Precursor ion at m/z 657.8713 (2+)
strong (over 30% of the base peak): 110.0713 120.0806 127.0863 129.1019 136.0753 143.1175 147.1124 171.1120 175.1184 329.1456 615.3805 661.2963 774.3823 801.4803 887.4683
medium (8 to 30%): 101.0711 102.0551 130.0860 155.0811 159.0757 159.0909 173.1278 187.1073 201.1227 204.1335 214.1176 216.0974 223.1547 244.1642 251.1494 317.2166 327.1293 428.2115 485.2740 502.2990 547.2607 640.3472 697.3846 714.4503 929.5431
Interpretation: GITNQSVLNAAVK
Posterior probability: 99%
PTMs: none; Chemical formula: C56H99N17O19; Precursor error: -1.7 ppm; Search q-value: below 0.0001; From protein: PDZ domain-containing protein (PHATRDRAFT_50157, B7GD52); Protein positions: 224-236
Fragment assignments: 101.0711 = Imm-Q | 129.1019 = y1-H2O | 130.0860 = y1-NH3 | 143.1175 = a2 | 147.1124 = y1 | 171.1120 = b2 | 244.1642 = a3 | 317.2166 = y3 | 485.2740 = y5-NH3 | 502.2990 = y5 | 615.3805 = y6 | 714.4503 = y7 | 801.4803 = y8 | 929.5431 = y9
Probable second peptide in the scan: GGVDVILNGNSNR (2+), giving 175.1184 = y1 | 214.1176 = b3 | 329.1456 = b4 | 428.2115 = b5 | 547.2607 = y5 | 661.2963 = y6 | 774.3823 = y7 | 887.4683 = y8

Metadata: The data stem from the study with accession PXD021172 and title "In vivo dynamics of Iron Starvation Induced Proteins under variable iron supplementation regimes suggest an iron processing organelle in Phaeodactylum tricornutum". The sample was taken from Phaeodactylum tricornutum. Experimental condition: material: cells. Peptides were produced with trypsin as the protease. For these measurements the instrument was Q Exactive Plus.